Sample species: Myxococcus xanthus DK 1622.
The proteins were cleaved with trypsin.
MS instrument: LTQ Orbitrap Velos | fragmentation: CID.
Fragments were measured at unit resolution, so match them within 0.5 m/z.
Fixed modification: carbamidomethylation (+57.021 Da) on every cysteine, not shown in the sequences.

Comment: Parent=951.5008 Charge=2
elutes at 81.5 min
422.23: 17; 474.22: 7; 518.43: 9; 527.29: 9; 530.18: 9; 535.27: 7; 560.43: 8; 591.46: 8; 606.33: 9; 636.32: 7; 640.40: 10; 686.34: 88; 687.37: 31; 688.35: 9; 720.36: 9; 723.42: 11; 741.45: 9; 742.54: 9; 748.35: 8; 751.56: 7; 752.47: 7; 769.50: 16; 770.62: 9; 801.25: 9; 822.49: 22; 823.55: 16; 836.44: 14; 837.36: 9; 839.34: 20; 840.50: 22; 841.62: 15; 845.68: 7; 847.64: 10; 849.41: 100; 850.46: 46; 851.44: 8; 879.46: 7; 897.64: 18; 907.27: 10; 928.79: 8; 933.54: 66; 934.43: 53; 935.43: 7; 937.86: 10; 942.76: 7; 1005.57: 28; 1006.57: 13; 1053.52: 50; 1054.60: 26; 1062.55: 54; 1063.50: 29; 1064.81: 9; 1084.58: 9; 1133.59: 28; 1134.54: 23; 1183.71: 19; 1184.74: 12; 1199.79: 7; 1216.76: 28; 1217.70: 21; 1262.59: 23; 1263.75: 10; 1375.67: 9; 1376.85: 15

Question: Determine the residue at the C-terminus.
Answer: The residue is arginine (R).

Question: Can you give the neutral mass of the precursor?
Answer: In daltons, 1900.987, from (m/z − 1.00728) × 2.

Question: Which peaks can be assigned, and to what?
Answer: 474.22 [y4] | 686.34 [y6] | 849.41 [y7] | 1005.57 [y9] | 1062.55 [y10] | 1133.59 [y11] | 1262.59 [y12] | 1375.67 [y13] | 845.68 [y16(2+)] | 527.29 [b5] | 640.40 [b6] | 769.50 [b7] | 840.50 [b8] | 897.64 [b9] | 1053.52 [b11] | 1216.76 [b12] | 751.56 [b7-H2O] | 752.47 [b7-NH3] | 822.49 [b8-H2O] | 879.46 [b9-H2O] | 1199.79 [b12-NH3] | 741.45 [a7] | 942.76 [precursor-H2O(2+)] | 687.37 [y6 isotope] | 770.62 [b7 isotope] | 841.62 [b8 isotope] | 850.46 [y7 isotope] | 1006.57 [y9 isotope] | 1054.60 [b11 isotope] | 1063.50 [y10 isotope] | 1134.54 [y11 isotope] | 1217.70 [b12 isotope] | 1263.75 [y12 isotope]

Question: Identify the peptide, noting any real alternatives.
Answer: VLSQVLEAGGVYPDDALR
Confidence: confident, 99%

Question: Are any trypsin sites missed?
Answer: No missed cleavages.

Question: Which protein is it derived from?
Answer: Phosphatidate phosphatase APP1 catalytic domain-containing protein (MXAN_2544, Q1D9B0), residues 165 to 182.

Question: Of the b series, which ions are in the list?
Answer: b5, b6, b7, b8, b9, b11 and b12.

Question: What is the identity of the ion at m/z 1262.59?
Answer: mz=1262.59; ion=y12; description=the last 12 residues (EAGGVYPDDALR), charge 1+